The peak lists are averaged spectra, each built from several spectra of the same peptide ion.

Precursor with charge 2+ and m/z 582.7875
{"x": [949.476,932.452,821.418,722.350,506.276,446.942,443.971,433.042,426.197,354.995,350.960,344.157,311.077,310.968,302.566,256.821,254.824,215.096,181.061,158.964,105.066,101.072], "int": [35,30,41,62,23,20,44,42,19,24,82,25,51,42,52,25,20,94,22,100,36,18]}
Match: SQQVTDAC[Carbamidomethyl]KK
Posterior probability: 90%
Calculated monoisotopic mass: 1163.5605 Da | Explained intensity: 28% | Bonds covered: 4 of 9 | Protein match: Fumarate hydratase class I, aerobic (fumA, P0AC33) | Position in protein: 467-476 | Residues the ladder does not order: S1-Q2, T5-D6, A7-K10
Marked peaks:
y4 506.276
y6 722.350
y7 821.418
y8 949.476
b3 344.157
y8-NH3 932.452
b4-NH3 426.197
Q immonium 101.072

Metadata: organism=Escherichia coli. Ion dissociation was performed by HCD.